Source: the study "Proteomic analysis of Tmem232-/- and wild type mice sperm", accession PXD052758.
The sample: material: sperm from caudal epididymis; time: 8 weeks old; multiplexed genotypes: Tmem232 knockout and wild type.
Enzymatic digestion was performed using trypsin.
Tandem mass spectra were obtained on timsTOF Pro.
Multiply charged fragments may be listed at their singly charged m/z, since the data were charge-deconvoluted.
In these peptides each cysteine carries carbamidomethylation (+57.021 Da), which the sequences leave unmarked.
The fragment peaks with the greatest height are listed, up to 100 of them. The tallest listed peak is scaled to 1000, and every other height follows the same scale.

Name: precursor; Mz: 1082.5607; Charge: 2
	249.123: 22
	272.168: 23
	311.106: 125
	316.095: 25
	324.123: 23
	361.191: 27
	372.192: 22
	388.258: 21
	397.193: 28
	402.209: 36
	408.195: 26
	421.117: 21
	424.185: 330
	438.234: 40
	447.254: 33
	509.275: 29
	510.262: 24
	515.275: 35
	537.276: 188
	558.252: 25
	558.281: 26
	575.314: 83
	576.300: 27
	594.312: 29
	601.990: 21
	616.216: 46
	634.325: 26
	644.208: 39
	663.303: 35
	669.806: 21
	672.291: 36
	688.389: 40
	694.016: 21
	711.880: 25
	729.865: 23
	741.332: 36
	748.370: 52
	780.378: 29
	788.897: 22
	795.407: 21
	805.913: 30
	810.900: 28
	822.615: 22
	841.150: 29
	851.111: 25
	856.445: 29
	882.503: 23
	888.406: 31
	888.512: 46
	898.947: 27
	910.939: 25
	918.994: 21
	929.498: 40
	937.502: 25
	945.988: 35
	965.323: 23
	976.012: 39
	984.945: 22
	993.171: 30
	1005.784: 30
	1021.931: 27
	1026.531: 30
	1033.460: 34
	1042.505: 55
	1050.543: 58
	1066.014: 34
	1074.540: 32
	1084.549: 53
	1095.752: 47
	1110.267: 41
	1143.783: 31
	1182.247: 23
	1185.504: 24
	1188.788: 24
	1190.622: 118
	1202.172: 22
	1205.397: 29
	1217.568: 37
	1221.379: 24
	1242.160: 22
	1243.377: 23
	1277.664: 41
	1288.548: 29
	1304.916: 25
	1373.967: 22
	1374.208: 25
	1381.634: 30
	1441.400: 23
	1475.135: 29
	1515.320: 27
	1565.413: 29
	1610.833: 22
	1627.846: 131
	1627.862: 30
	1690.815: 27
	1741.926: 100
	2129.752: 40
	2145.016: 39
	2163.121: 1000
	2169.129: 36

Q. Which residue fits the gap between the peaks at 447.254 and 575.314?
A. Delta = 128.060; match: glutamine (Q) (residue mass 128.059).

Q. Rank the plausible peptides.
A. YM(+15.99)LLPNQVWDSIIQQATK - confident, 99%

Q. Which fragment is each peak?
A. 424.19 (b3), 537.28 (b4), 1627.85 (y14), 311.11 (b2), 575.31 (y5), 748.37 (b6), 888.51 (y8), 688.39 (y6), 447.25 (y4), 805.91 (y14-NH3^2), 509.28 (a4), 558.28 (y5-NH3), 634.33 (b5), 1610.83 (y14-NH3), 918.99 (y16-NH3^2)

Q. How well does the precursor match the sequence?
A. From the calculated m/z, 1082.5590, an error of +1.6 ppm follows.

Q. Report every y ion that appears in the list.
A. y4, y5, y6, y8 and y14.

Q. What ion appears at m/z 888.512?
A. m/z 888.512 = y8; the last 8 residues (SIIQQATK), charge 1+.

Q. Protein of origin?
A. Exportin-1 (Xpo1, Q6P5F9), residues 657 to 674.